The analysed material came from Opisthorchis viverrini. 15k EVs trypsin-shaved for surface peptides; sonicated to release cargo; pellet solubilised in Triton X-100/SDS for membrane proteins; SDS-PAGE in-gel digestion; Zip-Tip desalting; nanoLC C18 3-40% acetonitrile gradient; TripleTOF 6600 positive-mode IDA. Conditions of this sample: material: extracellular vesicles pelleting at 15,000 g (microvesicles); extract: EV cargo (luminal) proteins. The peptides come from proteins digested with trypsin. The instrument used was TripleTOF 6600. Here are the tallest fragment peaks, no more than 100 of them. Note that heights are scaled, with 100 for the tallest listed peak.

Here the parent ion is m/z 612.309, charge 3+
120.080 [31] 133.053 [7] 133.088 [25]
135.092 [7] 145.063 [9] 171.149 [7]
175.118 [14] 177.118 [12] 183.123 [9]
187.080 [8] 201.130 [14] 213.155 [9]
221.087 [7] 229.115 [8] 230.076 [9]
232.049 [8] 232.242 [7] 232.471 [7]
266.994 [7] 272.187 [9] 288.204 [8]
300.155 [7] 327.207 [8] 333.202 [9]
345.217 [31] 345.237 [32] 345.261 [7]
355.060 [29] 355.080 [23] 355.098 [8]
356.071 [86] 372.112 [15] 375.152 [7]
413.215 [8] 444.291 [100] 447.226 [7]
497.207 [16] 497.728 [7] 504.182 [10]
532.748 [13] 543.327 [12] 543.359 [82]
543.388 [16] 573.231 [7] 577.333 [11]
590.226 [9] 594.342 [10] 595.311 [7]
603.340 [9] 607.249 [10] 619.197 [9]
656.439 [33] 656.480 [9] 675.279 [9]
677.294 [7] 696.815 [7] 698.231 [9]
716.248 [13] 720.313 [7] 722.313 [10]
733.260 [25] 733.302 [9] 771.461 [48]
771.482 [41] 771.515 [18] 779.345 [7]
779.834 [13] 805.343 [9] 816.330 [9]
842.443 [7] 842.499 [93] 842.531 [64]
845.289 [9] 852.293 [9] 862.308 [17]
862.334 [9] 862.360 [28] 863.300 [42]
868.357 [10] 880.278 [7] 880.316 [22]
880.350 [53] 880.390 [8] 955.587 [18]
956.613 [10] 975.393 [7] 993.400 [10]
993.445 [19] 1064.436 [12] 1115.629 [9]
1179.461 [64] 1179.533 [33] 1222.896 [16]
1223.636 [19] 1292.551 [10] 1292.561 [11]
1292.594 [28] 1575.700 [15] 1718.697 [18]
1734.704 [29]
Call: SGETEDNFIADLVVGLR [0.99]
Modifications: none; Chemical formula: C79H127N21O29; Calculated monoisotopic mass: 1833.9109 Da; Share of listed intensity explained: 40%; Cleavages seen: 13 of 16; Protein match: Enolase (T265_10327, A0A074ZDQ2); Position in protein: 373-389; Measured neutral mass: 1833.905 Da; Residues whose order the peaks leave open: S1-G2, E3-T4, D6-N7
Identified fragments: 175.12 -> y1 | 288.20 -> y2 | 345.22 -> y3 | 444.29 -> y4 | 543.36 -> y5 | 272.19 -> y5 2+ | 656.44 -> y6 | 771.48 -> y7 | 842.50 -> y8 | 955.59 -> y9 | 145.06 -> b2 | 375.15 -> b4 | 504.18 -> b5 | 733.26 -> b7 | 880.32 -> b8 | 993.40 -> b9 | 1064.44 -> b10 | 1179.46 -> b11 | 1292.56 -> b12 | 543.33 -> y10-NH3 2+ | 716.25 -> b7-NH3 | 862.33 -> b8-H2O | 863.30 -> b8-NH3 | 975.39 -> b9-H2O | 300.16 -> int. IAD | 120.08 -> F immonium